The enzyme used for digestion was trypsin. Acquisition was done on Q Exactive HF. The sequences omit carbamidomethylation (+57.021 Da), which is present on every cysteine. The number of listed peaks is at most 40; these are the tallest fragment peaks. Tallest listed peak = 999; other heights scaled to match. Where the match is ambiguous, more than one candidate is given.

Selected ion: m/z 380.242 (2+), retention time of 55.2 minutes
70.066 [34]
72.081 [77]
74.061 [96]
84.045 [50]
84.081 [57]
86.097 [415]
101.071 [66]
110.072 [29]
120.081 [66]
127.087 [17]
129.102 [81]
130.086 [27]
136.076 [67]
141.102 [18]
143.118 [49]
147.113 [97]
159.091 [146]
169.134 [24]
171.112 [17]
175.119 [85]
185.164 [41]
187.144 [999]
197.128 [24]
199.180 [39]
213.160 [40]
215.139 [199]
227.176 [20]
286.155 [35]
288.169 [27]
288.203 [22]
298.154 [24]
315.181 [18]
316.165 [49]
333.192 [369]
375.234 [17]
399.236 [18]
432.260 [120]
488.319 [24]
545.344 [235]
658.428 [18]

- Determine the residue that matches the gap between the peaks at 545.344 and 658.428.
  Here the gap is 113.084, a match for leucine or isoleucine (L/I) with its residue mass of 113.084.

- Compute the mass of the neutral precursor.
  758.469 Da, which is the difference m/z − 1.00728 multiplied by 2.

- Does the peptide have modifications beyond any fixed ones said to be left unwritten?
  Negative.

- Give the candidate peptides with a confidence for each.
  1) TILSGIR (0.98)

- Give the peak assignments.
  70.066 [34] n/a
72.081 [77] n/a
74.061 [96] a1
84.045 [50] n/a
84.081 [57] n/a
86.097 [415] imm(L/I)
101.071 [66] n/a
110.072 [29] n/a
120.081 [66] n/a
127.087 [17] n/a
129.102 [81] n/a
130.086 [27] n/a
136.076 [67] n/a
141.102 [18] n/a
143.118 [49] int(GI-CO)
147.113 [97] n/a
159.091 [146] n/a
169.134 [24] n/a
171.112 [17] int(GI)
175.119 [85] y1
185.164 [41] n/a
187.144 [999] a2
197.128 [24] b2-H2O
199.180 [39] int(IL-CO)
213.160 [40] n/a
215.139 [199] b2
227.176 [20] int(IL)
286.155 [35] n/a
288.169 [27] n/a
288.203 [22] y2
298.154 [24] n/a
315.181 [18] n/a
316.165 [49] n/a
333.192 [369] n/a
375.234 [17] n/a
399.236 [18] n/a
432.260 [120] y4
488.319 [24] n/a
545.344 [235] y5
658.428 [18] y6

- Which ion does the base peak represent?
  The peak at m/z 187.144 is a2: the first 2 residues (TI), charge 1+, minus CO.

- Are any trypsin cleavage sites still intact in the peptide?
  No missed sites.

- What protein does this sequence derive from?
  Glucose-methanol-choline oxidoreductase N-terminal domain-containing protein (A0A7M7LLC5), residues 486 to 492.

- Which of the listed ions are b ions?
  b2.